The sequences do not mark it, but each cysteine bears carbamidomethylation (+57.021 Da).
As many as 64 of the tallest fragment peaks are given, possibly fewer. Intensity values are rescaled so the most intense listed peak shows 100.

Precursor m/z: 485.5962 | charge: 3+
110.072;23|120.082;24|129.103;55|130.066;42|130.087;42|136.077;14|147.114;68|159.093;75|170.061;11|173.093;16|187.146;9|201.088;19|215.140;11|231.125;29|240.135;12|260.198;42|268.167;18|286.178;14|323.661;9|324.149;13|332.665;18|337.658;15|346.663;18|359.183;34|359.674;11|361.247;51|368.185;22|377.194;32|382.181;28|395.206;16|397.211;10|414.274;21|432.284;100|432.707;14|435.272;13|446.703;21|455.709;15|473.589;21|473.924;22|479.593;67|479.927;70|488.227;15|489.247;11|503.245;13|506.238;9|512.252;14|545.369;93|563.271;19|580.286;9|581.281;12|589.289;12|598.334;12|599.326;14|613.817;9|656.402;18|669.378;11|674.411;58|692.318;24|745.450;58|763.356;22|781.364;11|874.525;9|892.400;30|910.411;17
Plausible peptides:
- [+42.0106]-SKHWEAELATLK [0.99]
Calculated mass: 1453.7565 Da
Mass error: +7.0 ppm
Intensity explained: 76%
Backbone bonds with an ion: 10 of 11
Precursor neutral mass: 1453.767 Da
Order taken from the database: S1-K2
Peak identities:
110.072  imm(H)
129.103  y1-H2O
130.087  y1-NH3
147.114  y1
159.093  imm(W)
173.093  internal AT
187.146  internal TL-CO
201.088  internal EA
215.140  internal TL
240.135  b2-H2O
260.198  y2
268.167  internal LAT-H2O
286.178  internal LAT
324.149  internal HW
346.663  b5-H2O^2+
361.247  y3
377.194  b3-H2O
382.181  b6-H2O^2+
395.206  b3
414.274  y4-H2O
432.284  y4
446.703  b7-H2O^2+
455.709  b7^2+
479.593  precursor-H2O^3+
479.927  precursor-H2O^3+ iso1
503.245  b8-H2O^2+
512.252  b8^2+
545.369  y5
563.271  b4-H2O
581.281  b4
589.289  b10-H2O^2+
599.326  y10^2+
656.402  y6-H2O
674.411  y6
692.318  b5-H2O
745.450  y7
763.356  b6-H2O
781.364  b6
892.400  b7-H2O
910.411  b7

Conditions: Sample: Homo sapiens. Method used for fragmentation: HCD.